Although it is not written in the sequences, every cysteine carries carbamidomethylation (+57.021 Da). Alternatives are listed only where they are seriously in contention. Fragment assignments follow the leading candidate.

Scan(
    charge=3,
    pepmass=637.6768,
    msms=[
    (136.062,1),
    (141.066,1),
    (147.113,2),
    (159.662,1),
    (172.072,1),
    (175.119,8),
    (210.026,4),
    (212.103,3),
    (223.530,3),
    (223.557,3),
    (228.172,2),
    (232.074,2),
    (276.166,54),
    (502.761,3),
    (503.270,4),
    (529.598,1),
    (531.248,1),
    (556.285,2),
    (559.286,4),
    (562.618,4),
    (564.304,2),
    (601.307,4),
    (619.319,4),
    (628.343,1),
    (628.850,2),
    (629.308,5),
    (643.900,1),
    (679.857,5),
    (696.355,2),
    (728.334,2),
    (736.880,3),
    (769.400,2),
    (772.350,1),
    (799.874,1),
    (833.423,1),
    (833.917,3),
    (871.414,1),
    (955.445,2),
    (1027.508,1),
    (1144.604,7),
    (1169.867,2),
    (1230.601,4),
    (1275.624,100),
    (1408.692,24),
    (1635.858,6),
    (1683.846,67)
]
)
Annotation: y1 = 175.119; internal PN = 212.103; b2 = 228.172; y2 = 276.166; y5 = 559.286; y12^2+ = 679.857; y13^2+ = 736.880; y15-18^2+ = 833.423; y15-17^2+ = 833.917; y11 = 1230.601; b15 = 1635.858; y15 = 1683.846
ID: VKPNNKNISSNRPADTR
Certainty: 90%
Runners-up: none in contention
Formula: C78H135N29O27
Precursor mass error: +0.2 ppm
Matched intensity: 44%
Cleavages seen: 7 of 16
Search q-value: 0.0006
Protein's organism: Saccharomyces cerevisiae
Measured neutral mass: 1910.009 Da
Stretches of unproven order: V1-K2, P3-N4, N7-R12, P13-D15

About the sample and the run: The study's record names Chlamydomonas reinhardtii and Saccharomyces cerevisiae. Protein digestion was performed with trypsin. Instrument of acquisition: Q Exactive HF. Fragments with a clear isotope pattern were recalculated as singly charged ions.